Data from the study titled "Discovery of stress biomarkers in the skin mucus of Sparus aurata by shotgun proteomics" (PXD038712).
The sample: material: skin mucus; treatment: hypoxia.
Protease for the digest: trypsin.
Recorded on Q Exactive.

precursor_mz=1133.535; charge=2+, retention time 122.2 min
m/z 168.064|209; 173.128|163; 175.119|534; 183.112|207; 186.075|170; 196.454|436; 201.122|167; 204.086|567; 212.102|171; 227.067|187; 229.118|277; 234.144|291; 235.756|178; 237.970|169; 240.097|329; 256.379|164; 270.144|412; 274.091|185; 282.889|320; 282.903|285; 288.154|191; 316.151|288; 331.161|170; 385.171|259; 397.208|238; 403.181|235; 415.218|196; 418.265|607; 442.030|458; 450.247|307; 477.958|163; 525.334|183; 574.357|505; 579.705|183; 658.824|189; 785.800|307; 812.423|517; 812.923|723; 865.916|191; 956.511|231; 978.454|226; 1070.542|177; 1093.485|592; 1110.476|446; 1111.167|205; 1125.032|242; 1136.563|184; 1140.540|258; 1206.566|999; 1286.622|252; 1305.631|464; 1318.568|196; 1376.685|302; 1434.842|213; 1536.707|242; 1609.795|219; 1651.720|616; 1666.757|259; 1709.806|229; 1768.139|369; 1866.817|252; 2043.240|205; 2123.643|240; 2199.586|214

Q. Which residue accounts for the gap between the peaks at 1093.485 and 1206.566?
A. Difference 113.081, in line with leucine or isoleucine (L/I) (residue mass 113.084).

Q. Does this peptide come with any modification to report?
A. Yes. To be listed: carbamidomethylation on C8 and carbamidomethylation on C13.

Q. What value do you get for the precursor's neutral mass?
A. Subtract 1.00728 from the m/z and multiply the result by 2: 2265.055 Da.

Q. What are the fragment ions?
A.
- y2 +SK, 234.144
- y4 +AL, 418.265
- y6 +GV, 574.357
- y9 +C[+57.0215]ED, 978.454
- y10 +D, 1093.485
- y11 +L, 1206.566
- y12 +V, 1305.631
- y13 +A, 1376.685
- y14 +C[+57.0215], 1536.707
- y15 +D, 1651.720
- b2 +LS, 201.122
- b3 +S, 288.154
- b2-18, 183.112
- b3-18, 270.144
- a2, 173.128
- prec-17^2, 1125.032
- int. SLD, 316.151
- int. SSLD, 403.181
- int. SLDV, 415.218

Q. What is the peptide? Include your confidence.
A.
1. LSSLDVDC[+57.0215]AVLDC[+57.0215]EDGVALSK, secure, 98%

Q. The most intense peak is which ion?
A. The ion y11 gives the peak at m/z 1206.566; it corresponds to the last 11 residues (LDCEDGVALSK), charge 1+.

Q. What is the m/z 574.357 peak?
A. The identity of the m/z 574.357 peak is y6: the last 6 residues (GVALSK), charge 1+.

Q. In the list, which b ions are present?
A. b2 and b3.

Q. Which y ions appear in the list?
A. y2, y4, y6, y9, y10, y11, y12, y13, y14 and y15.